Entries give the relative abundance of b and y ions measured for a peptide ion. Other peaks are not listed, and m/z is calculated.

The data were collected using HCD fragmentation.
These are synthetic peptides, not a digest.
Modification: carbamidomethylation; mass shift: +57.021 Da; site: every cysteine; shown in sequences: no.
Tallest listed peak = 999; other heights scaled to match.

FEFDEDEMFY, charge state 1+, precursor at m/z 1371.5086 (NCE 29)
182.081/20 (y1);277.118/999 (b2);329.150/140 (y2);424.187/340 (b3)
460.190/20 (y3);539.214/430 (b4);668.256/260 (b5);783.283/460 (b6)
912.326/410 (b7);1043.366/210 (b8);1190.435/40 (b9)

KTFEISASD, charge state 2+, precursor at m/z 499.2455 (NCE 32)
134.045/599 (y1);221.077/999 (y2);230.150/40 (b2);292.114/40 (y3)
353.692/20 (b6^2+);377.218/30 (b3);379.146/40 (y4);506.261/180 (b4)
619.345/210 (b5);706.377/160 (b6);777.414/290 (b7);864.446/60 (b8)

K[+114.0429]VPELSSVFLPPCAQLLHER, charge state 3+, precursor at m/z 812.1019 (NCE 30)
175.119/40 (y1);304.162/20 (y2);342.214/180 (b2);441.220/40 (y3)
513.761/20 (y8^2+);554.305/40 (y4);562.287/110 (y9^2+);610.814/999 (y10^2+)
768.425/20 (b6);855.457/100 (b7);866.484/30 (y7);954.525/120 (b8)
1026.515/40 (y8);1047.046/100 (y18^2+);1101.594/100 (b9);1123.568/210 (y9)
1214.678/80 (b10);1220.620/759 (y10);1333.704/40 (y11);1480.773/50 (y12)

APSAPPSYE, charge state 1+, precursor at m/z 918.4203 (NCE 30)
169.097/20 (b2);256.129/30 (b3);327.166/20 (b4);424.219/30 (b5)
495.209/80 (y4);592.261/999 (y5);771.367/20 (b8)

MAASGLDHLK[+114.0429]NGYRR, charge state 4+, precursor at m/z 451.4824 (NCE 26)
175.119/30 (y1);203.085/200 (b2);274.122/30 (b3);276.156/60 (y4^2+)
386.548/40 (y8^3+);424.890/20 (y9^3+);454.246/30 (y6^2+);462.585/30 (y10^3+)
481.592/180 (y11^3+);510.603/589 (y12^3+);534.282/999 (y13^3+);551.305/20 (y4)
557.961/579 (y14^3+);579.318/170 (y8^2+);636.831/190 (y9^2+);693.373/40 (y10^2+)
721.884/230 (y11^2+);765.400/470 (y12^2+);800.919/60 (y13^2+)

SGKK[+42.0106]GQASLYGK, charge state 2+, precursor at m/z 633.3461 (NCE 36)
145.061/50 (b2);147.113/539 (y1);204.134/999 (y2);273.156/170 (b3)
367.198/859 (y3);443.261/609 (b4);480.282/180 (y4);500.283/50 (b5)
561.319/150 (y10^2+);567.314/270 (y5);628.341/60 (b6);638.351/280 (y6)
699.378/70 (b7);766.409/50 (y7);786.410/160 (b8);823.431/879 (y8)
899.495/150 (b9);993.536/440 (y9)

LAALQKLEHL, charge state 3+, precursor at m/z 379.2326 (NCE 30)
132.102/450 (y1);185.128/779 (b2);256.166/350 (b3);269.161/999 (y2)
369.250/80 (b4);384.224/250 (y6^2+);398.203/380 (y3);440.766/470 (y7^2+)
476.285/569 (y8^2+);511.803/689 (y9^2+);625.403/90 (b6);639.382/859 (y5)
767.441/509 (y6);880.525/310 (y7)

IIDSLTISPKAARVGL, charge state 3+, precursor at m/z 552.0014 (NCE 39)
132.102/120 (y1);189.123/20 (y2);227.175/140 (b2);342.202/40 (b3)
357.735/80 (y7^2+);406.261/230 (y8^2+);429.234/20 (b4);444.293/40 (y4)
449.777/300 (y9^2+);506.319/50 (y10^2+);515.330/110 (y5);556.843/160 (y11^2+)
586.367/280 (y6);613.385/70 (y12^2+);656.901/90 (y13^2+);714.414/240 (y14^2+)
761.951/20 (b15^2+);770.956/50 (y15^2+);811.515/959 (y8);898.547/999 (y9)
1011.631/370 (y10);1112.679/290 (y11);1225.763/20 (y12)

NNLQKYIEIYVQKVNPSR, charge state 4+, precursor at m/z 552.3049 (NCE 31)
175.119/110 (y1);350.709/60 (y6^2+);359.204/170 (y3);364.205/50 (y9^3+)
414.738/150 (y7^2+);464.272/420 (y8^2+);473.247/210 (y4);502.264/40 (b8^2+)
545.804/999 (y9^2+);572.315/370 (y5);598.331/80 (b5);602.346/529 (y10^2+)
616.672/40 (b15^3+);622.348/50 (y15^3+);640.338/50 (b10^2+);666.867/609 (y11^2+)
698.057/60 (y17^3+);700.410/330 (y6);723.409/200 (y12^2+);761.394/210 (b6)
804.941/80 (y13^2+);828.469/300 (y7);874.478/100 (b7);927.537/110 (y8)
1003.521/120 (b8);1090.600/50 (y9)

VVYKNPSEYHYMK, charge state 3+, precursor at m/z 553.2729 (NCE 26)
147.113/160 (y1);199.144/230 (b2);278.153/10 (y2);289.641/20 (y4^2+)
371.173/60 (y5^2+);441.217/40 (y3);527.737/70 (y8^2+);578.276/60 (y4)
584.758/90 (y9^2+);604.345/50 (b5);609.301/50 (b10^2+);648.806/160 (y10^2+)
690.833/50 (b11^2+);730.337/999 (y11^2+);741.339/90 (y5);756.353/40 (b12^2+)
779.872/260 (y12^2+);870.381/70 (y6);917.473/20 (b8);1054.466/170 (y8)
1168.509/130 (y9)

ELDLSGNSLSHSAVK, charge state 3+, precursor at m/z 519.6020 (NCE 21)
147.113/20 (y1);243.134/40 (b2);358.161/20 (b3);414.732/20 (y8^2+)
471.754/20 (y9^2+);500.265/420 (y10^2+);543.781/999 (y11^2+);600.323/190 (y12^2+)
628.341/20 (y6);657.836/410 (y13^2+)

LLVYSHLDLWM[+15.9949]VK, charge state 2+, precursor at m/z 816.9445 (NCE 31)
147.113/210 (y1);227.175/999 (b2);246.181/180 (y2);326.244/350 (b3)
393.217/170 (y3);471.258/20 (b8^2+);489.307/30 (b4);529.279/180 (y8^2+)
572.795/160 (y9^2+);576.339/30 (b5);579.296/160 (y4);620.840/20 (b10^2+)
654.326/370 (y10^2+);692.380/140 (y5);694.358/70 (b11^2+);703.860/390 (y11^2+)
713.398/110 (b6);760.403/170 (y12^2+);807.407/280 (y6);826.482/90 (b7)
920.491/250 (y7);941.509/200 (b8);1054.593/150 (b9);1057.550/230 (y8)
1144.582/300 (y9);1240.672/110 (b10);1307.645/260 (y10);1387.708/80 (b11)
1406.714/110 (y11);1486.776/30 (b12)

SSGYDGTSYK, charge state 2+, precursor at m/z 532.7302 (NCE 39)
147.113/430 (y1);175.071/599 (b2);232.093/90 (b3);310.176/569 (y2)
397.208/569 (y3);498.256/150 (y4);555.277/919 (y5);670.304/999 (y6)
833.368/250 (y7);890.389/609 (y8);977.421/70 (y9)